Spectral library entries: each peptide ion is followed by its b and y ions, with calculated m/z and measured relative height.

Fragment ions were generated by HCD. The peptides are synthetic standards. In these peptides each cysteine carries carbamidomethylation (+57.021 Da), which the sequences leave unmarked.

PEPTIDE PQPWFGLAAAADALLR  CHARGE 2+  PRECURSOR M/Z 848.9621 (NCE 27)
175.119 / 4 <y1>
226.119 / 57 <b2>
288.203 / 2 <y2>
323.171 / 2 <b3>
472.324 / 10 <y4>
509.251 / 6 <b4>
587.351 / 3 <y5>
656.319 / 8 <b5>
658.388 / 7 <y6>
687.880 / 2 <y13^2>
713.341 / 3 <b6>
729.425 / 14 <y7>
736.406 / 100 <y14^2>
800.462 / 23 <y8>
826.425 / 3 <b7>
871.500 / 32 <y9>
897.462 / 3 <b8>
968.499 / 2 <b9>
984.584 / 8 <y10>
1041.605 / 43 <y11>
1188.674 / 39 <y12>
1225.600 / 2 <b12>
1374.753 / 8 <y13>
1471.806 / 86 <y14>

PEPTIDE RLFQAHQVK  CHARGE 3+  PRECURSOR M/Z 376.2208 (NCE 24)
147.113 / 55 <y1>
256.153 / 16 <y4^2>
270.192 / 14 <b2>
273.163 / 8 <b4^2>
291.672 / 11 <y5^2>
374.240 / 18 <y3>
377.211 / 25 <b6^2>
417.261 / 32 <b3>
441.241 / 100 <b7^2>
485.777 / 8 <y8^2>
490.775 / 33 <b8^2>
511.299 / 28 <y4>
545.319 / 25 <b4>
582.336 / 25 <y5>
616.357 / 24 <b5>
753.415 / 11 <b6>

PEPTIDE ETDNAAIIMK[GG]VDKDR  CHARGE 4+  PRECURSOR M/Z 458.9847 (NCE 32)
175.119 / 23 <y1>
231.098 / 1 <b2>
290.146 / 5 <y2>
346.124 / 2 <b3>
373.538 / 2 <y8^3>
418.241 / 20 <y3>
437.741 / 33 <y6^2>
460.167 / 9 <b4>
503.261 / 100 <y7^2>
515.264 / 1 <b13^3>
531.205 / 24 <b5>
533.268 / 22 <y4>
559.803 / 95 <y8^2>
602.242 / 9 <b6>
616.345 / 46 <y9^2>
632.336 / 42 <y5>
651.864 / 12 <y10^2>
687.382 / 3 <y11^2>
715.326 / 2 <b7>
874.474 / 27 <y6>
1005.515 / 28 <y7>
1118.599 / 5 <y8>

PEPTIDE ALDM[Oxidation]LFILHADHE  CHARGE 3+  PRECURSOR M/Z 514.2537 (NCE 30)
148.060 / 7 <y1>
185.128 / 46 <b2>
285.119 / 19 <y2>
300.155 / 12 <b3>
304.625 / 14 <y5^2>
361.167 / 11 <y6^2>
400.146 / 16 <y3>
417.709 / 17 <y7^2>
471.183 / 28 <y4>
491.243 / 41 <y8^2>
547.785 / 36 <y9^2>
608.242 / 59 <y5>
621.303 / 22 <y10^2>
678.816 / 100 <y11^2>
721.326 / 56 <y6>
735.358 / 11 <y12^2>
834.410 / 46 <y7>
981.479 / 44 <y8>
1094.563 / 20 <y9>

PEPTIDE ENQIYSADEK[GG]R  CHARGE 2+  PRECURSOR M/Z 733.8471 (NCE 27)
175.119 / 4 <y1>
244.093 / 6 <b2>
372.151 / 35 <b3>
417.257 / 5 <y2>
485.235 / 14 <b4>
491.733 / 2 <y7^2>
546.299 / 6 <y3>
612.304 / 4 <y9^2>
648.299 / 4 <b5>
661.326 / 13 <y4>
669.326 / 1 <y10^2>
732.363 / 18 <y5>
735.331 / 1 <b6>
819.396 / 56 <y6>
982.459 / 100 <y7>
1095.543 / 27 <y8>
1223.601 / 4 <y9>

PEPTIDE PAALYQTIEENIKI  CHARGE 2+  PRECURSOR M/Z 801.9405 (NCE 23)
169.097 / 50 <b2>
240.134 / 100 <b3>
260.197 / 100 <y2>
353.218 / 100 <b4>
516.282 / 50 <b5>
644.340 / 50 <b6>
745.409 / 75 <y6>
858.493 / 50 <y7>
959.541 / 75 <y8>
1087.599 / 75 <y9>
1250.663 / 100 <y10>
1343.684 / 50 <b12>

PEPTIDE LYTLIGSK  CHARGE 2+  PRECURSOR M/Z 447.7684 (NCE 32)
147.113 / 9 <y1>
234.145 / 12 <y2>
277.155 / 11 <b2>
291.166 / 52 <y3>
378.202 / 7 <b3>
404.250 / 47 <y4>
517.334 / 18 <y5>
618.382 / 100 <y6>
781.445 / 33 <y7>

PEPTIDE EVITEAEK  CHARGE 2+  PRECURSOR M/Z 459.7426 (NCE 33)
147.113 / 18 <y1>
229.118 / 11 <b2>
276.155 / 15 <y2>
345.687 / 3 <y6^2>
347.193 / 33 <y3>
476.235 / 27 <y4>
577.283 / 100 <y5>
690.367 / 51 <y6>
789.435 / 2 <y7>